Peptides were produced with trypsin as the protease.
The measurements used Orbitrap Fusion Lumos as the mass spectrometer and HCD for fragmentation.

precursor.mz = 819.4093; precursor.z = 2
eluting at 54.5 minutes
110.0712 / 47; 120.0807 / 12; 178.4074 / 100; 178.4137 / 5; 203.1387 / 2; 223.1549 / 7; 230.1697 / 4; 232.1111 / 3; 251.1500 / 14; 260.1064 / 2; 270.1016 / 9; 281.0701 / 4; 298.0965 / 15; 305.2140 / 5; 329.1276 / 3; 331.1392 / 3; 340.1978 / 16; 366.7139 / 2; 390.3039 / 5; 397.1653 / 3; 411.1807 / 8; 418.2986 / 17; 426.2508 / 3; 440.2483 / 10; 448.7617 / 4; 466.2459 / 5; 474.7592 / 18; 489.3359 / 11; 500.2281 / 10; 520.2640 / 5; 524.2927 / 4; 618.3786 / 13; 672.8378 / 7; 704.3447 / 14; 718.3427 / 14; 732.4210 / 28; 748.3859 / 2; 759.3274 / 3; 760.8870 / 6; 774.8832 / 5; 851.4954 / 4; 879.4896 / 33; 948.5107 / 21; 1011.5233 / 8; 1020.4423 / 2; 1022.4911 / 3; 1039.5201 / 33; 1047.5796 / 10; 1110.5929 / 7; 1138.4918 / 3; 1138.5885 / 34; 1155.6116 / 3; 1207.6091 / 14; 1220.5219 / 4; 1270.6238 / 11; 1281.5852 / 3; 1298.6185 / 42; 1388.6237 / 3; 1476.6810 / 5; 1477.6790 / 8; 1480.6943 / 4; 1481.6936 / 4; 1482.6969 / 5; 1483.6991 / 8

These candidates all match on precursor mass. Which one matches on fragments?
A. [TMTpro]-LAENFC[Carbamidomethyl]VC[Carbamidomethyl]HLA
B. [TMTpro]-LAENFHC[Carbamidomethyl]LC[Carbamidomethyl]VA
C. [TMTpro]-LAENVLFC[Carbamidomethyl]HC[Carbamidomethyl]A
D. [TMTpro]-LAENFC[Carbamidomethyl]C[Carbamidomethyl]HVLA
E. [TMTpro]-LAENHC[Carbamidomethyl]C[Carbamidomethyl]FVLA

Answer: A ([TMTpro]-LAENFC[Carbamidomethyl]VC[Carbamidomethyl]HLA). How many b and y ions does each candidate match? 16 for A, 9 for B, 7 for C, 12 for D and 9 for E.

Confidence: almost certain
Peak annotations: 110.0712 = imm H; 120.0807 = imm F; 203.1387 = y2; 223.1549 = internal HL-28; 232.1111 = internal C[Carbamidomethyl]V-28; 251.1500 = internal HL; 260.1064 = internal C[Carbamidomethyl]V; 270.1016 = internal C[Carbamidomethyl]H-28; 298.0965 = internal C[Carbamidomethyl]H; 305.2140 = whole tag; 340.1978 = y3; 390.3039 = a1; 397.1653 = internal VC[Carbamidomethyl]H; 411.1807 = internal C[Carbamidomethyl]HL; 418.2986 = b1; 489.3359 = b2; 500.2281 = y4; 618.3786 = b3; 718.3427 = b9^2; 732.4210 = b4; 759.3274 = y6; 774.8832 = b10^2; 851.4954 = a5; 879.4896 = b5; 1011.5233 = a6; 1020.4423 = y8; 1022.4911 = b6-17; 1039.5201 = b6; 1110.5929 = a7; 1138.5885 = b7; 1220.5219 = y10; 1270.6238 = a8; 1281.5852 = b8-17; 1298.6185 = b8